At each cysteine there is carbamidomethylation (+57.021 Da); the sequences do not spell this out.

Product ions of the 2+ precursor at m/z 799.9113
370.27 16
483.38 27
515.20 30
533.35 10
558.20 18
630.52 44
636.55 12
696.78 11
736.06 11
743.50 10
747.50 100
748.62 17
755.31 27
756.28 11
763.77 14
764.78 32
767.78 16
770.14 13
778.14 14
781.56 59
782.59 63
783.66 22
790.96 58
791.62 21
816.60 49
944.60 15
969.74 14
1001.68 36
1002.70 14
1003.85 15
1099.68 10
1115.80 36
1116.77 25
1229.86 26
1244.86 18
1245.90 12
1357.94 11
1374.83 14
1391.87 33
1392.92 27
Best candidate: AK[+8.0142]FENGQWFIQGR[+10.0083]
ID confidence: firm, 99%
Modifications: a heavy SILAC label on K2 and a heavy SILAC label on R13
Theoretical neutral mass: 1597.8120 Da
Precursor error: -2.5 ppm
Cleavages seen: 11 of 12
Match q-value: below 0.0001
From protein: D-alanine--D-alanyl carrier protein ligase (dltA, A6QFE3)
Location: 367-379
Measured neutral mass: 1597.808 Da
Order not fixed by the main ion series: G12-R13
Fragment ions: y3 = 370.27 | y4 = 483.38 | y5 = 630.52 | y6 = 816.60 | y7 = 944.60 | y8 = 1001.68 | y9 = 1115.80 | y10 = 1244.86 | y11 = 1391.87 | y11^2 = 696.78 | y12^2 = 764.78 | b8 = 969.74 | b10 = 1229.86 | b11 = 1357.94 | y11-NH3 = 1374.83 | b9-NH3 = 1099.68 | precursor-H2O^2 = 790.96 | y8 13C = 1002.70 | y10 13C = 1245.90 | y11 13C = 1392.92

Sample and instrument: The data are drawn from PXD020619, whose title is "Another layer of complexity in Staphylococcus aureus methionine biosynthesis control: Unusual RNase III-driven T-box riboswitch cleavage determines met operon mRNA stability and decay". Derived from Staphylococcus aureus subsp. aureus str. Newman. The digestion used trypsin. Method used for fragmentation: CID. Fragments were measured at unit resolution, so match them within 0.5 m/z.